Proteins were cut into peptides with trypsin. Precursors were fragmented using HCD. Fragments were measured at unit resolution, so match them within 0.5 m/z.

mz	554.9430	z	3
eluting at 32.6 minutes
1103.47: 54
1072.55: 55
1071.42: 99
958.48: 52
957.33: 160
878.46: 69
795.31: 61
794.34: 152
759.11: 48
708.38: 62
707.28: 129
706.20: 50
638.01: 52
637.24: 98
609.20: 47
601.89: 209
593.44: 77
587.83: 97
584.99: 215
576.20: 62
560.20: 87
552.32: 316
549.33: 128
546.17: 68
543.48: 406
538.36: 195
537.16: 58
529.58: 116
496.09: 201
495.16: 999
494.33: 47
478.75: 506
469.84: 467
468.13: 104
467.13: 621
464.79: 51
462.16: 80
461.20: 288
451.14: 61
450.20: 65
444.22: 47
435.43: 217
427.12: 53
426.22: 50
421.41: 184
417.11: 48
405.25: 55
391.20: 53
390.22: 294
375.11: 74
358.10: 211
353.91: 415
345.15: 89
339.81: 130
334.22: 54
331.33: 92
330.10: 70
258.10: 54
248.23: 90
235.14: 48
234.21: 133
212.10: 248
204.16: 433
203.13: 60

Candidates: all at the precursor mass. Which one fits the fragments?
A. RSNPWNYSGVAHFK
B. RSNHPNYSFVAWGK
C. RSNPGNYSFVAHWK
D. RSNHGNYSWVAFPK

Candidate B, RSNHPNYSFVAWGK.

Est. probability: 99%
Fragment ions: y2 204.16, b4²⁺ 248.23, a3 330.10, b3 358.10, y3 390.22, y3 iso1 391.20, b7-H2O²⁺ 426.22, b7²⁺ 435.43, y4-NH3 444.22, y4 461.20, y4 iso1 462.16, a4 467.13, b8-H2O²⁺ 469.84, b8²⁺ 478.75, b4 495.16, b4 iso1 496.09, b9²⁺ 552.32, y5 560.20, y10²⁺ 584.99, b10²⁺ 601.89, b11²⁺ 637.24, b6 706.20, y6 707.28, y6 iso1 708.38, y7 794.34, y7 iso1 795.31, y8 957.33, y8 iso1 958.48, y9 1071.42, y9 iso1 1072.55, b9 1103.47